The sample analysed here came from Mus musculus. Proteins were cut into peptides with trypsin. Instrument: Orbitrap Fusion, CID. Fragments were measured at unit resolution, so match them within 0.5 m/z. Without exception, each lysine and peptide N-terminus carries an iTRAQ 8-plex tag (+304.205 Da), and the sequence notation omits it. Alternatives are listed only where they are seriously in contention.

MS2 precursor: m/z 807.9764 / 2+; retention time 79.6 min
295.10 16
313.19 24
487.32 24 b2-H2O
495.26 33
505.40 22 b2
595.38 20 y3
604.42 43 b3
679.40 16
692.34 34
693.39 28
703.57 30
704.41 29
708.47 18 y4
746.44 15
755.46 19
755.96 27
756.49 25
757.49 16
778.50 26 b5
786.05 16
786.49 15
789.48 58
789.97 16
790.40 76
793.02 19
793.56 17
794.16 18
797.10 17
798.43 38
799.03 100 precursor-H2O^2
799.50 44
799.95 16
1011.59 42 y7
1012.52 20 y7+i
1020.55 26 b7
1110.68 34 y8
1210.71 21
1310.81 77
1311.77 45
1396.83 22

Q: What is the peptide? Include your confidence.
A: TVVSSEISGK (very high, 98%)

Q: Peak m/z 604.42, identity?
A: m/z 604.42 is due to b3, that is, the first 3 residues (TVV), charge 1+.

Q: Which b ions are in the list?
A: b2, b3, b5 and b7.